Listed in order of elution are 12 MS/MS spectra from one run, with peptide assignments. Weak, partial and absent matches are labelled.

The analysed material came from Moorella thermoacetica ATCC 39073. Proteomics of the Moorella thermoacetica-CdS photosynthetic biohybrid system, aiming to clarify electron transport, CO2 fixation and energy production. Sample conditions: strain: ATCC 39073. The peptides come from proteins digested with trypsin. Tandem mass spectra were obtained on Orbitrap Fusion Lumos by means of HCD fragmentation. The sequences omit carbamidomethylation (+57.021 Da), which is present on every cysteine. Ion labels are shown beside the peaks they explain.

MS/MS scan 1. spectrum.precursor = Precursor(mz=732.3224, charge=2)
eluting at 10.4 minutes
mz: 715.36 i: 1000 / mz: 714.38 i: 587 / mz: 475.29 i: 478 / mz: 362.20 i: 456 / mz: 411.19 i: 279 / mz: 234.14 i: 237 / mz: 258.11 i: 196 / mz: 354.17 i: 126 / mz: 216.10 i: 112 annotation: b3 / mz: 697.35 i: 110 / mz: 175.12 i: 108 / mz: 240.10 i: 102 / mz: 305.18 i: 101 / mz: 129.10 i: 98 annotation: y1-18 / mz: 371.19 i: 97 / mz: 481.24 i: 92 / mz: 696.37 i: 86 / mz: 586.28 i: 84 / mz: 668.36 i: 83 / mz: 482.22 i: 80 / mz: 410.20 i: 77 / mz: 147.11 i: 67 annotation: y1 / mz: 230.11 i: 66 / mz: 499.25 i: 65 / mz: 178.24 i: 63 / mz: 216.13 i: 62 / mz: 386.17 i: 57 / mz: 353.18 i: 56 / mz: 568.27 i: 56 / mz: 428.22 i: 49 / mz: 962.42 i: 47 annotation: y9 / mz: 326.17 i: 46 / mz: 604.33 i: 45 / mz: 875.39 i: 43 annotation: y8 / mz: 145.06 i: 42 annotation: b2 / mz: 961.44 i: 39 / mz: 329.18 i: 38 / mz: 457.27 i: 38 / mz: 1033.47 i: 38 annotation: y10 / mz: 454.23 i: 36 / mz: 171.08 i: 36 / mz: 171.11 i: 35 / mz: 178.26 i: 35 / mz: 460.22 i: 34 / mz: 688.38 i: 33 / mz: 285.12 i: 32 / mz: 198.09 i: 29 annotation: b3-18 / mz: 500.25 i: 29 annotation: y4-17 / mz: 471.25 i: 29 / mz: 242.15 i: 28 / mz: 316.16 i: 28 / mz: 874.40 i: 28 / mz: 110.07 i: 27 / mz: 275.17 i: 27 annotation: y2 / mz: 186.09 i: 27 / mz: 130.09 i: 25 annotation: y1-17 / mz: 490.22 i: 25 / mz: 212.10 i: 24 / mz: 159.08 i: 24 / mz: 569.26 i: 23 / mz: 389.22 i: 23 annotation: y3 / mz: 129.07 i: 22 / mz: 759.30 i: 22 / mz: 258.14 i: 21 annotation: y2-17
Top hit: SGANTASGGQ[Deamidated]DQNQK
Posterior probability: 40%
Alternative assignments: SGANTASGGQDQ[Deamidated]NQK [40%]; SGANTASGGQDQN[Deamidated]QK [5%]
These differ only in where the modification sits.

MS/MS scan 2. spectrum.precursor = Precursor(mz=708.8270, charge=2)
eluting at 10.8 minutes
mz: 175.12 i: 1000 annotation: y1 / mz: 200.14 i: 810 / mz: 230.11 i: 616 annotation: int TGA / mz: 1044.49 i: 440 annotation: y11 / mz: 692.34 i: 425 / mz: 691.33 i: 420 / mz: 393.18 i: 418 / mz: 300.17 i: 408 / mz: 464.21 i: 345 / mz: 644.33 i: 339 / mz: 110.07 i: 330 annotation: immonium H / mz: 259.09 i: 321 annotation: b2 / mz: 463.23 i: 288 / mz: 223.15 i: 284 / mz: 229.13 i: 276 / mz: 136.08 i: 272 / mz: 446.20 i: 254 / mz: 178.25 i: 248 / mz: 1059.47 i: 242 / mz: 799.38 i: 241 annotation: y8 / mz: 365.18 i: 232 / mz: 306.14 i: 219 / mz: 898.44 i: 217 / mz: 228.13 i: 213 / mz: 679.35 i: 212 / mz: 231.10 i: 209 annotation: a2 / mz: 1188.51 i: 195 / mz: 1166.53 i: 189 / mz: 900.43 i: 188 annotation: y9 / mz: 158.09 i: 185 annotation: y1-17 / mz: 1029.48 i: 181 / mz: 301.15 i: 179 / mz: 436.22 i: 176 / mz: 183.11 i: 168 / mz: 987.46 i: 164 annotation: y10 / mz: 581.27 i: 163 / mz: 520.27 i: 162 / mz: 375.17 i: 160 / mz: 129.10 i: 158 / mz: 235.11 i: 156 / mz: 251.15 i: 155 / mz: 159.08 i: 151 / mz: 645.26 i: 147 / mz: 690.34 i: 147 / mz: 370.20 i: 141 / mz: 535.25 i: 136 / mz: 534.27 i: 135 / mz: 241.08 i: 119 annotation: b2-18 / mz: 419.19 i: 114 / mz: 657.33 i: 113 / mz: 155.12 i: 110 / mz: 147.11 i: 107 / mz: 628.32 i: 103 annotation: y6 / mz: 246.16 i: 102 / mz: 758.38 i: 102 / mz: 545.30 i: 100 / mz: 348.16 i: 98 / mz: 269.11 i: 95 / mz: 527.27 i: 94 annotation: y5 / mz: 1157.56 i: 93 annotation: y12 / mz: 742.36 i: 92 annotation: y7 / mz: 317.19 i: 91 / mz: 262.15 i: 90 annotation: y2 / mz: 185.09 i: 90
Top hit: EEIGSTGNTGAHSR via the M+1 peak
Posterior probability: 90%
Alternative assignments: none found
Modified residues: none; Intensity explained: 30%

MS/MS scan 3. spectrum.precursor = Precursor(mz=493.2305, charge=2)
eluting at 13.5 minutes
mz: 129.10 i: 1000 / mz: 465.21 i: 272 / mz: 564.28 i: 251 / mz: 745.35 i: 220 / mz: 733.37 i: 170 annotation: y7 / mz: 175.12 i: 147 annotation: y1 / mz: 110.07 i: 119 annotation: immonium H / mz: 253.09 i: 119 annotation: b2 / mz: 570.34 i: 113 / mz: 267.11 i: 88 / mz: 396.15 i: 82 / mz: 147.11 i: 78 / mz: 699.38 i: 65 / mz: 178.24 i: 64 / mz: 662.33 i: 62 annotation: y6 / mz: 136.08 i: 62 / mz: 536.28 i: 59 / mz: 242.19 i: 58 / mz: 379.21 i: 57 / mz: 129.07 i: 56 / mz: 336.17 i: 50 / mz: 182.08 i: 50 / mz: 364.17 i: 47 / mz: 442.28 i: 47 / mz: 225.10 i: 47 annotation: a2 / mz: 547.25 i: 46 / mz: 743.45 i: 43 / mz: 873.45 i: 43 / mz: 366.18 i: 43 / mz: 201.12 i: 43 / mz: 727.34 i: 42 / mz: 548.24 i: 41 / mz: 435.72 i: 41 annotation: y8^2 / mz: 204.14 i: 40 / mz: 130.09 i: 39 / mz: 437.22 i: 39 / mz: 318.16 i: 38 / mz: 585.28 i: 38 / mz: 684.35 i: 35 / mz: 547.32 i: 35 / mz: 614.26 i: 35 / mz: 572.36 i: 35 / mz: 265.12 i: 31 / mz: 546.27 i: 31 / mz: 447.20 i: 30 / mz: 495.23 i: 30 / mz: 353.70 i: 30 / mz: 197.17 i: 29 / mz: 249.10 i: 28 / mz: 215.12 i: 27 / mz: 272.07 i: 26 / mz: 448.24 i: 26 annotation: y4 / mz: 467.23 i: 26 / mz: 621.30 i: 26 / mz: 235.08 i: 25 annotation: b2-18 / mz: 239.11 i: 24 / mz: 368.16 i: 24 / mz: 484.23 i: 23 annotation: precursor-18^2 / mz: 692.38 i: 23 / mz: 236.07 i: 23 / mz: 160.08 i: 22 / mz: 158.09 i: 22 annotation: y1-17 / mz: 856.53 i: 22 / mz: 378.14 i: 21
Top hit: DHADVMAAR
Posterior probability: 99%
Alternative assignments: none found
Modified residues: none; Intensity explained: 17%; Peptide ends: one end was not made by the enzyme

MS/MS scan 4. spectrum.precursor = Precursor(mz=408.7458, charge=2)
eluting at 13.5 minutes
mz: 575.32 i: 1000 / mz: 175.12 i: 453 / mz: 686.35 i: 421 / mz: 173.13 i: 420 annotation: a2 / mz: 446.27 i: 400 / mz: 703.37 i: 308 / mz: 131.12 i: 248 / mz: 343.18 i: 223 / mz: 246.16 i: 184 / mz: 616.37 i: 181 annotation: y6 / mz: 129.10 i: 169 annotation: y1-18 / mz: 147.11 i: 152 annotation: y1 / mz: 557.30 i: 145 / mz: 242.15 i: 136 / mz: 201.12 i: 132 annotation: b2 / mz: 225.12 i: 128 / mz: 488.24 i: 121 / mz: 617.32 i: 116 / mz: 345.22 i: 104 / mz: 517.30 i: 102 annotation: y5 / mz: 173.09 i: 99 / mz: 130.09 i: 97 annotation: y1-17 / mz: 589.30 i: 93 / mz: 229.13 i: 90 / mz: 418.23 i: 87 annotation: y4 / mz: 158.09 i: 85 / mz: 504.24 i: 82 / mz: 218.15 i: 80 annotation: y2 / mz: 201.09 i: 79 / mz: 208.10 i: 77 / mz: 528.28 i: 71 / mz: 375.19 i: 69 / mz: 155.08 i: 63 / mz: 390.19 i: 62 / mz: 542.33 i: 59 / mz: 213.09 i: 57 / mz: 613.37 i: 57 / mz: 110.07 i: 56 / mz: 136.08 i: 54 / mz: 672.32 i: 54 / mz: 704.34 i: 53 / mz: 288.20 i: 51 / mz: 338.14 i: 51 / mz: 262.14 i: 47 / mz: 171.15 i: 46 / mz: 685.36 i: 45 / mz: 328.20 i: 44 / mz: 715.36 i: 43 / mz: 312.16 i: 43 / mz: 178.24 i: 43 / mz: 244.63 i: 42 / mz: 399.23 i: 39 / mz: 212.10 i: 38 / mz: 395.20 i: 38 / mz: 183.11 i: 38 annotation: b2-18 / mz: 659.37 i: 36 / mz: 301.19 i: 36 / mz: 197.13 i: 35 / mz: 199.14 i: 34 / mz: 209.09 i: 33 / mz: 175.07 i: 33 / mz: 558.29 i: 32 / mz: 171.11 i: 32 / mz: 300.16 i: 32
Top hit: TVVVAEAK
Posterior probability: 85%
Alternative assignments: none found
Modified residues: none; Intensity explained: 19%; Organism: Moorella thermoacetica; Peptide ends: one end was not made by the enzyme

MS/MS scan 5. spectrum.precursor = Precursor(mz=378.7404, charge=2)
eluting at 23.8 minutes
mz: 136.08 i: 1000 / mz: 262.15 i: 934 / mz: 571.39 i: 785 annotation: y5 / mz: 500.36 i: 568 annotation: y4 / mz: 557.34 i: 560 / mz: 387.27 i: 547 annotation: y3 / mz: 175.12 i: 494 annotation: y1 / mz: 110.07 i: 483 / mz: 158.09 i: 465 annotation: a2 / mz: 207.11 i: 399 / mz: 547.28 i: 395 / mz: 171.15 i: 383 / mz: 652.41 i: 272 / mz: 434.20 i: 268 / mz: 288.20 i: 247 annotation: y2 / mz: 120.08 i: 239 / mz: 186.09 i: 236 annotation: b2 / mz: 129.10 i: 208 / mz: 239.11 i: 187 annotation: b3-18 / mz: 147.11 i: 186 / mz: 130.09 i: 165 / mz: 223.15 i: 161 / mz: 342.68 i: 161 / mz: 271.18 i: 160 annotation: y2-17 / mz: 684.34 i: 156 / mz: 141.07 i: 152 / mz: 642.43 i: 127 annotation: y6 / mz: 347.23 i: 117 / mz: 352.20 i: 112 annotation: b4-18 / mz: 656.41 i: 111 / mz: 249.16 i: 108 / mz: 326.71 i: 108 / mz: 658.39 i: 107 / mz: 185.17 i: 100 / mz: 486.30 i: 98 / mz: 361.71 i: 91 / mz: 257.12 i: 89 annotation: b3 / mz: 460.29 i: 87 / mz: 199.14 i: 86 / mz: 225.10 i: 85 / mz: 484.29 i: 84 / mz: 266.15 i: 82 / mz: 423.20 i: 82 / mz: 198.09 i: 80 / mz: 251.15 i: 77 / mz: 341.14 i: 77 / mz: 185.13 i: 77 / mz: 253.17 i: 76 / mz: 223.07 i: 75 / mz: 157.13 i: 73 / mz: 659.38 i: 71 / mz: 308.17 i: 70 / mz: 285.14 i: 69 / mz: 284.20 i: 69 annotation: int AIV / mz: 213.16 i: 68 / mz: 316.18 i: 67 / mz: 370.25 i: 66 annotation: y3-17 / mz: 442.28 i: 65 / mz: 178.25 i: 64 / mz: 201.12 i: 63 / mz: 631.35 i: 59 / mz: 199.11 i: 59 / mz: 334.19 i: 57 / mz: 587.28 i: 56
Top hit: NAAIVLR
Posterior probability: 99%
Alternative assignments: none found
Modified residues: none; Intensity explained: 32%; Organism: Moorella thermoacetica; Peptide ends: one end was not made by the enzyme

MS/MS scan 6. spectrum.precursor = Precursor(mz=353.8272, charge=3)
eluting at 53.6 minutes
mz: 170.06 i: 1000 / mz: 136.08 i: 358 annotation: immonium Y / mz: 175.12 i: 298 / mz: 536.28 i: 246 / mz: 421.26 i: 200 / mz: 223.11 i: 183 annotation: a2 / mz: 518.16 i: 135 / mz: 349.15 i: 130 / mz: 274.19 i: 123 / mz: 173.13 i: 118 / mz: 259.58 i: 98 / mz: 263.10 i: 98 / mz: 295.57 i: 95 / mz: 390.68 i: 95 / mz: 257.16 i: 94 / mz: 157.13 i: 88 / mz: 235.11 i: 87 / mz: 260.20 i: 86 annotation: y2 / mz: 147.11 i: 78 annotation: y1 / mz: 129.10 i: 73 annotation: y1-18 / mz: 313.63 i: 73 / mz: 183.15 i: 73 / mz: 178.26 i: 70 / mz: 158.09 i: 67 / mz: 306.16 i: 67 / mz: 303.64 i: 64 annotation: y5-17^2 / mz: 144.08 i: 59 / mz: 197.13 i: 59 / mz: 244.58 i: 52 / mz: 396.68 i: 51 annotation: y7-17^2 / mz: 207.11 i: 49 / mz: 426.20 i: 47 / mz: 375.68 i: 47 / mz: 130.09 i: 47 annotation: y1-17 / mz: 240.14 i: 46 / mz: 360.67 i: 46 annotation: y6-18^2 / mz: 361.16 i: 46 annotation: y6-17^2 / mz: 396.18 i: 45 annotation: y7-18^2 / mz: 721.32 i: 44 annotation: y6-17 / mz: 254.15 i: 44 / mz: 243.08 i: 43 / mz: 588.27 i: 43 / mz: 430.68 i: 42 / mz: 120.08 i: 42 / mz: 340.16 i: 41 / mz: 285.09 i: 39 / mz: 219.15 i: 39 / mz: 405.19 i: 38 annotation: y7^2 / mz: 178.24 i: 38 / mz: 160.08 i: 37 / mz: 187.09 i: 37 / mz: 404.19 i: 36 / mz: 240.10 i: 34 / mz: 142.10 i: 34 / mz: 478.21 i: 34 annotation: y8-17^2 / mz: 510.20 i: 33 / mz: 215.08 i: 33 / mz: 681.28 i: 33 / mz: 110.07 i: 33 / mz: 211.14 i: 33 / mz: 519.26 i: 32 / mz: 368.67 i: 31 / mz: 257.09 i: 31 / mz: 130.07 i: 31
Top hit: SYADDLPLK with a calcium ion in place of two protons (+37.947 Da) (unlocalised)
Posterior probability: 30%
Alternative assignments: none found

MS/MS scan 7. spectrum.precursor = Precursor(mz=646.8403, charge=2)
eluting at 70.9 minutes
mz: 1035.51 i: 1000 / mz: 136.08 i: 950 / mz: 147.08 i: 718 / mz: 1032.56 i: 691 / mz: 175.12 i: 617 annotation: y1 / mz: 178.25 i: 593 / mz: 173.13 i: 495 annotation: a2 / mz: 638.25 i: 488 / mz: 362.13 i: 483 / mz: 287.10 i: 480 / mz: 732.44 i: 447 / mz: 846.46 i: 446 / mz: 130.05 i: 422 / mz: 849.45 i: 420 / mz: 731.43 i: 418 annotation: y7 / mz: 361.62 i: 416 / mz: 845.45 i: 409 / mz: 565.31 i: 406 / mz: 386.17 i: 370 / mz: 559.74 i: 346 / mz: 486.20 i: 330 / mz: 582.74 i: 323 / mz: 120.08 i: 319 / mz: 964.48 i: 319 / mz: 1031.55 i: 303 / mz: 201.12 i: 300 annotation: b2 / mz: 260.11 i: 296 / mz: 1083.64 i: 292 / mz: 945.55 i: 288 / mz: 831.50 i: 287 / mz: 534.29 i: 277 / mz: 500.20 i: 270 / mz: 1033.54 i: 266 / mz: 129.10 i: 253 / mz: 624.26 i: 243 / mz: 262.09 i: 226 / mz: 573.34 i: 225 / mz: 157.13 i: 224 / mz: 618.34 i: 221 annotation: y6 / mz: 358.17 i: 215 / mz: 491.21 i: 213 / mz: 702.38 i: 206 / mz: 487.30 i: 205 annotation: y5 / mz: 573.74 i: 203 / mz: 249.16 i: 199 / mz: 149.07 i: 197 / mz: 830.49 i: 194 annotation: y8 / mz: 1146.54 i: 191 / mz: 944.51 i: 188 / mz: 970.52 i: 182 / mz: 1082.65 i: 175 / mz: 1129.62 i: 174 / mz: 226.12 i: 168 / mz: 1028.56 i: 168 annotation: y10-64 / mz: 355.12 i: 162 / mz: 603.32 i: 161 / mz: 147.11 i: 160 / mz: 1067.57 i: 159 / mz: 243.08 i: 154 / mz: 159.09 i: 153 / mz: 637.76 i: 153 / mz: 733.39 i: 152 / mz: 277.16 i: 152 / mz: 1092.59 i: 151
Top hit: TVN[Deamidated]M[Oxidation]VLMGALAR
Posterior probability: 85%
Alternative assignments: none found
Modified residues: deamidation on N3 and oxidation on M4; Intensity explained: 13%

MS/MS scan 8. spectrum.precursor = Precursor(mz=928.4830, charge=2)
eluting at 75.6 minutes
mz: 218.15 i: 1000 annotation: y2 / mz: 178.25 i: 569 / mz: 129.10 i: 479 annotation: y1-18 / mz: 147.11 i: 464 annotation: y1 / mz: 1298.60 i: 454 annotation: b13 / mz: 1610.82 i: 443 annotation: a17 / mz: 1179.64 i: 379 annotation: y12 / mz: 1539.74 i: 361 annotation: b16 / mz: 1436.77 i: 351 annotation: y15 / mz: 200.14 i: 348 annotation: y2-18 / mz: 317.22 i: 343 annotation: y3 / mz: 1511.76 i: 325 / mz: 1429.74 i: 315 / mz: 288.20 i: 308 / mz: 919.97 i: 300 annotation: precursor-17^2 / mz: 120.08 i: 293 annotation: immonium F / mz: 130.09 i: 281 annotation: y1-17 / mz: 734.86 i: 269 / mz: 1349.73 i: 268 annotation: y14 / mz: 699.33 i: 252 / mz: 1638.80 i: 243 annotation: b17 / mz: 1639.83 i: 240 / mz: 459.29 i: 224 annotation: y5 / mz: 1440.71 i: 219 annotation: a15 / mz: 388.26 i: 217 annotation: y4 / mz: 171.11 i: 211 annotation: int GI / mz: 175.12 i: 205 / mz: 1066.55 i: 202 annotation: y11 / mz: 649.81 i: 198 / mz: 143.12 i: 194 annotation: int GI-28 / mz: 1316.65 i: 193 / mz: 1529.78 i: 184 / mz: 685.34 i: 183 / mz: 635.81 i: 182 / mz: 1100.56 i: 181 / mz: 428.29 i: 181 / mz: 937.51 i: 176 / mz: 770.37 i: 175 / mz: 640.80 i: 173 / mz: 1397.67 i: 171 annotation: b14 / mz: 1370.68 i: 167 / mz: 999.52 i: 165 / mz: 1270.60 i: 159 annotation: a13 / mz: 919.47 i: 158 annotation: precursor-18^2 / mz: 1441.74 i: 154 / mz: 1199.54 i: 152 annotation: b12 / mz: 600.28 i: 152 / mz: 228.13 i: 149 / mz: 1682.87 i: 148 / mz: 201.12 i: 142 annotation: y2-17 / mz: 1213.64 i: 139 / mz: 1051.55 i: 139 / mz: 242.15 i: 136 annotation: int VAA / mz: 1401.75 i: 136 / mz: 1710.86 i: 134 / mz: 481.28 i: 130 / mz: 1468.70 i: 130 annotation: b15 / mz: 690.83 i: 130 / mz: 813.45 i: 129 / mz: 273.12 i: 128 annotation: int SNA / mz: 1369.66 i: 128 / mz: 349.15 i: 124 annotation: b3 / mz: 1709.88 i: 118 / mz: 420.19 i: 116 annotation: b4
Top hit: FSNASGILENGSVVAAVAK and a sodium ion in place of a proton (+21.982 Da), position not fixed by the fragments
Posterior probability: 90%
Alternative assignments: none found
Organism: Moorella thermoacetica

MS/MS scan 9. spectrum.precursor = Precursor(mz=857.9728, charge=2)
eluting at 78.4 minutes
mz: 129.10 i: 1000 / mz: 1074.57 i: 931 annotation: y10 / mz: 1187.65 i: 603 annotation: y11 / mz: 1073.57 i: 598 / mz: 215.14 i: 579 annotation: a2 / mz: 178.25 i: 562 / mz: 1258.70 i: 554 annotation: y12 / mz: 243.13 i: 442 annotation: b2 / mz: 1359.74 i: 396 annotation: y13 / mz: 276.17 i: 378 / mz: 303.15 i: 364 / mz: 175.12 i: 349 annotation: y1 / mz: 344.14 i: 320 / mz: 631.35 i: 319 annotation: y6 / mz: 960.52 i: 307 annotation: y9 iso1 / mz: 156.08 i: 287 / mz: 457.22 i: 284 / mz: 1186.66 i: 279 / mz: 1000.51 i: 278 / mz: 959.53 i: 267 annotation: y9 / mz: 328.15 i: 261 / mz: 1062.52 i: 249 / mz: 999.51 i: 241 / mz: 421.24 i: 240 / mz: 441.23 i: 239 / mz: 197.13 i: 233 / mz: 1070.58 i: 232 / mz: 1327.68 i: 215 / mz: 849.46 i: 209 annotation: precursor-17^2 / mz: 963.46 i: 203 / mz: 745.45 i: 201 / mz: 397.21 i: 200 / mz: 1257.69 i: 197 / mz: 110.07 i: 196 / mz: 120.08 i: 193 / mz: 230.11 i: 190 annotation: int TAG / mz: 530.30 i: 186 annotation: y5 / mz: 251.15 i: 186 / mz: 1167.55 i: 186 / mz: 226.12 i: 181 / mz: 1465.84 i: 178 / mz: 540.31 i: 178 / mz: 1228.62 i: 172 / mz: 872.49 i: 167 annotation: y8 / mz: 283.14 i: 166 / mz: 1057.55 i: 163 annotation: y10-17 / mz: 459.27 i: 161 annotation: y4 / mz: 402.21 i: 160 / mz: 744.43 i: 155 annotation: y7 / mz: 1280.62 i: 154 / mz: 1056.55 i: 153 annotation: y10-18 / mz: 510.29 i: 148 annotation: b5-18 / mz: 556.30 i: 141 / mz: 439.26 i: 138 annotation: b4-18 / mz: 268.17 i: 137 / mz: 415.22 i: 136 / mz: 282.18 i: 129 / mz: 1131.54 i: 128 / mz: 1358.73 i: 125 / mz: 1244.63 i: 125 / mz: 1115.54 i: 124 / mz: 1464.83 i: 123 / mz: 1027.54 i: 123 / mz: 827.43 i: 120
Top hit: ELLTAIN[Deamidated]SQLTAGQVR
Posterior probability: 65%
Alternative assignments: ELLTAINSQLTAGQVR via the M+1 peak [20%]
A deamidated peptide is hard to tell from a heavier isotope of the unmodified one.

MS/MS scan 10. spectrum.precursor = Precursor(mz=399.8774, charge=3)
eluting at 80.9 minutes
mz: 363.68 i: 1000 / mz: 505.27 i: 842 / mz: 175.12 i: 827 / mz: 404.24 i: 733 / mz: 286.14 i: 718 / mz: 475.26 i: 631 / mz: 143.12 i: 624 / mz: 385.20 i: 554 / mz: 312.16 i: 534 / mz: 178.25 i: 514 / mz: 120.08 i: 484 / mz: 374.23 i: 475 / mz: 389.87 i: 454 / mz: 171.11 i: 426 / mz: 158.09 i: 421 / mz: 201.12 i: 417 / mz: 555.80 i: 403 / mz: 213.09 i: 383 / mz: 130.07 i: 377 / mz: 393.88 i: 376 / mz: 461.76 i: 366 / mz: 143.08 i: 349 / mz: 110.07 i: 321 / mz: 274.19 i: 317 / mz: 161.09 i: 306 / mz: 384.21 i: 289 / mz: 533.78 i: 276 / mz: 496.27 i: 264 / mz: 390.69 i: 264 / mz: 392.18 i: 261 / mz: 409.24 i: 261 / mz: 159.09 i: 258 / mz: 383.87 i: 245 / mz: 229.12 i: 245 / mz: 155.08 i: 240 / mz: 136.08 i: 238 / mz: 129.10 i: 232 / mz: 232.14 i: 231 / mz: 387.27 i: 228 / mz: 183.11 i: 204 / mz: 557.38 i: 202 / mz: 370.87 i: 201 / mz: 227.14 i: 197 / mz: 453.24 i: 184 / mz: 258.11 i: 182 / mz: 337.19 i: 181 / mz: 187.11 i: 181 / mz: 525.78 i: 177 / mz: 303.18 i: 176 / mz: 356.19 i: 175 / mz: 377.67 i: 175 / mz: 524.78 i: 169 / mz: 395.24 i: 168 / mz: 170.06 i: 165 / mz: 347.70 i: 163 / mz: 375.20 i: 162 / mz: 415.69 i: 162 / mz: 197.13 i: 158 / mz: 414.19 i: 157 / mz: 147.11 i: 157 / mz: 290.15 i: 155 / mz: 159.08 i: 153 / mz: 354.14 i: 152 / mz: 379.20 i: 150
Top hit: no peptide assigned

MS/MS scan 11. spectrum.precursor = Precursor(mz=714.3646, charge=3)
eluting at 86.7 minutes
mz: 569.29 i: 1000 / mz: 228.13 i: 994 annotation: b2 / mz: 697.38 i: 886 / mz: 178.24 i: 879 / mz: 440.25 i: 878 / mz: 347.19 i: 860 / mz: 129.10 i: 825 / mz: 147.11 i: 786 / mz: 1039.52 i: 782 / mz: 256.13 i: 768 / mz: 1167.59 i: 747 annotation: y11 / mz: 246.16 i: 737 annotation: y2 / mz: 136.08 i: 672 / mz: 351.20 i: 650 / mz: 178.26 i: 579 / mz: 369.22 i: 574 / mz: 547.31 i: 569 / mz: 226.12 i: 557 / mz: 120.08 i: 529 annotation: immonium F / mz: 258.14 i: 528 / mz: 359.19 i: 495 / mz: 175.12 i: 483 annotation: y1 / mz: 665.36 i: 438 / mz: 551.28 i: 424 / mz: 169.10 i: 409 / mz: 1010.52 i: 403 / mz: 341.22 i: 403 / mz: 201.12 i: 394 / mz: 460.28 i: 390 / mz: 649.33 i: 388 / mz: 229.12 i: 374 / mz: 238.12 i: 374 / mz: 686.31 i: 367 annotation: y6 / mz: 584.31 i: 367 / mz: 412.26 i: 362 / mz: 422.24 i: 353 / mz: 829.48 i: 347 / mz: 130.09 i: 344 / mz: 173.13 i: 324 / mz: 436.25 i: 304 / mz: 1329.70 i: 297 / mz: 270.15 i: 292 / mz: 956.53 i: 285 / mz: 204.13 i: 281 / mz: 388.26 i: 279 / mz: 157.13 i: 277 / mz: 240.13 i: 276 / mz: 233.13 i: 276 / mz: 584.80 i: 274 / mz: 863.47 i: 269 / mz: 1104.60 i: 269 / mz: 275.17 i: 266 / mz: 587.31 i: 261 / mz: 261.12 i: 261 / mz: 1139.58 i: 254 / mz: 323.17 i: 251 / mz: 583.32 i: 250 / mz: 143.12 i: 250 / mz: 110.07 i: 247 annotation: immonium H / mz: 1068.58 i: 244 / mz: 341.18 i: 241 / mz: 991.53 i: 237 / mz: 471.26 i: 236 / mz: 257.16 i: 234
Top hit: VQVEFVSANPTGLLHMGN[Deamidated]AR
Posterior probability: 75%
Alternative assignments: none found

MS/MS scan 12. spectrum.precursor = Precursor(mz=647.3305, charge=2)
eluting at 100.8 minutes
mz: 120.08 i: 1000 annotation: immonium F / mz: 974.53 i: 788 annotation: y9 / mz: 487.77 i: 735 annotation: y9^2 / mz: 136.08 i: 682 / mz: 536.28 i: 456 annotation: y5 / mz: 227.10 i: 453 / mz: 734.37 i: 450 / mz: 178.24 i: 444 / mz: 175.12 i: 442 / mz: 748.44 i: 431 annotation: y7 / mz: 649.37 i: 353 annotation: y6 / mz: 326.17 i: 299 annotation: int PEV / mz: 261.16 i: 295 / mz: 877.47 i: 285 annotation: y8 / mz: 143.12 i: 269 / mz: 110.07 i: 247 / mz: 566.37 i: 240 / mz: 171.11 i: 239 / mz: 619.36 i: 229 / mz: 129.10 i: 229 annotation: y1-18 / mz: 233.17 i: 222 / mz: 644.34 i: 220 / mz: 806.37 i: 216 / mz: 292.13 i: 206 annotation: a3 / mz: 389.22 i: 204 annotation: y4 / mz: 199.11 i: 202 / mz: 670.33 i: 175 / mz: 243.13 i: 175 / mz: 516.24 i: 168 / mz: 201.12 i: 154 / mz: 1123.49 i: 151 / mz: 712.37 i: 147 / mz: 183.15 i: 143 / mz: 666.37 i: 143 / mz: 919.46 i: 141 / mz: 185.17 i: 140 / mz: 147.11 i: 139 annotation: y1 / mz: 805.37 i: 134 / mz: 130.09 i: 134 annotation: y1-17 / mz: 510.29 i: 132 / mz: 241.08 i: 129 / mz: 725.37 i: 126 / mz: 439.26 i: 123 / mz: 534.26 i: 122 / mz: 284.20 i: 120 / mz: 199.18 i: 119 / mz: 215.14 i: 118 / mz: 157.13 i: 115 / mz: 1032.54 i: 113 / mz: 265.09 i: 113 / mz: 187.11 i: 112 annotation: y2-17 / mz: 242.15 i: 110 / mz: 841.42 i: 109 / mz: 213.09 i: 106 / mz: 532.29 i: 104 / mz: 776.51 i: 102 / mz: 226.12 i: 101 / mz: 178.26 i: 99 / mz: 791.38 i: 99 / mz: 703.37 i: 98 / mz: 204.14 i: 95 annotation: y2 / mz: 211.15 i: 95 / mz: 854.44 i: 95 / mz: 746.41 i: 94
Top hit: N[Deamidated]GFPEVIFGQGK
Posterior probability: 90%
Alternative assignments: none found
Modified residues: deamidation on N1; Intensity explained: 38%